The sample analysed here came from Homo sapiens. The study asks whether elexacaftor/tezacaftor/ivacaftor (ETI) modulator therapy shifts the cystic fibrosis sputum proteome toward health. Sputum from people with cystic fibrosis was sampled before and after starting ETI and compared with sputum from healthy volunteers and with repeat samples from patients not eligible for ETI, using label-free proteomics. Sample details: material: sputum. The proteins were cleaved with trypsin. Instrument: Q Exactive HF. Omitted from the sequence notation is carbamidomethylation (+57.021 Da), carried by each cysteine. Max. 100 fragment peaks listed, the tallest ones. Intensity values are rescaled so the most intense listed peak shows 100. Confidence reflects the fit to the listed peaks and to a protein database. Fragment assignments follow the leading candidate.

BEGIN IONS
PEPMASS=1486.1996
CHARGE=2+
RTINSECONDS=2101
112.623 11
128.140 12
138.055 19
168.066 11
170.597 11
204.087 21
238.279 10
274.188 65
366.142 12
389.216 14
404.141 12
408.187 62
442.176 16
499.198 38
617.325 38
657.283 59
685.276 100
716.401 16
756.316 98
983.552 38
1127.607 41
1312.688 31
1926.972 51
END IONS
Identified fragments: y2 at 274.188, y3 at 389.216, y5 at 617.325, y6 at 716.401, y9 at 983.552, y11 at 1127.607, y13 at 1312.688, y19 at 1926.972, b4 at 442.176, b5 at 499.198, b6 at 685.276, b7 at 756.316, a6 at 657.283, internal CGW at 404.141
Candidates, best first:
1. (-17.03)-QLGCGWAMSAPGNAQFGQGSGPIVLDDVR (confidence 90%)
Modifications: cyclisation to pyroglutamate on the N-terminus
Elemental formula: C128H195N37O41S2
Precursor error: +3.2 ppm
Backbone bonds with an ion: 12 of 28
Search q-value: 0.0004
Source protein: Scavenger receptor cysteine-rich domain-containing protein DMBT1 (DMBT1, Q9UGM3)
Species: Homo sapiens
Measured neutral mass: 2970.385 Da
Order not shown by the fragments: Q1-C4, M8-A10, P11-F16, G17-Q18, G19-S20, G21-I23, L25-D26, V28-R29